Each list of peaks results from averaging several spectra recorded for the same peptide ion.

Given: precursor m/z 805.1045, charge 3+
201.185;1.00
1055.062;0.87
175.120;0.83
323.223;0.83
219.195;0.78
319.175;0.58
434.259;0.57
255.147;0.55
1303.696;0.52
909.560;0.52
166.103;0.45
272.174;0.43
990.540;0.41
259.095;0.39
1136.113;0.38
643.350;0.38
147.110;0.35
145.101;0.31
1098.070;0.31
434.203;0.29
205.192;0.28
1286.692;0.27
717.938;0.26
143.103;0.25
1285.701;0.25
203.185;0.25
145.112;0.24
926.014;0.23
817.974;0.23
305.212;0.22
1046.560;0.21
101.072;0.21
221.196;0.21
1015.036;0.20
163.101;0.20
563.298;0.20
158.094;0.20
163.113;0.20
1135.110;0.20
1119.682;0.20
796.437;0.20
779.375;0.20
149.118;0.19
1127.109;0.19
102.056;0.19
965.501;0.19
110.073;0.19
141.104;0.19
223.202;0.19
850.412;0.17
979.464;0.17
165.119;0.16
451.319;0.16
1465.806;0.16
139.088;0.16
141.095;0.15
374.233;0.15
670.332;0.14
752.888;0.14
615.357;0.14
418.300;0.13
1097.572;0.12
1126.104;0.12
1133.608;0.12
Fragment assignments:
mz,ion
175.120,y1 +R
272.174,y2 +P
909.560,y8
717.938,y13++
817.974,y15++ +AE
926.014,y17++ +SE
990.540,y18++ +E
434.259,b1 +(itraq8)-E
563.298,b2 +E
779.375,b4 +SE
850.412,b5 +A
979.464,b6 +E
752.888,b11++
965.501,b15++
1015.036,b16++ +V
158.094,y1-NH3
255.147,y2-NH3
1119.682,y10-NH3
101.072,Imm-Q
102.056,Imm-E
305.212,tag ion
Plausible peptides:
1. (itraq8)-EESEAEQAVARPQVTVIPR [99%]
Modified residues: an iTRAQ 8-plex tag on the N-terminus
Calculated monoisotopic mass: 2412.2916 Da
Intensity explained: 33%
Source protein: Poly(A) polymerase I (pcnB, P0ABF1)
Residues: 16-34
Taxon: Escherichia coli
Stretches of unproven order: S3-E4, Q7-R11, P12-T15

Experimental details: Sample organism: Escherichia coli. Peptide fragmentation: HCD.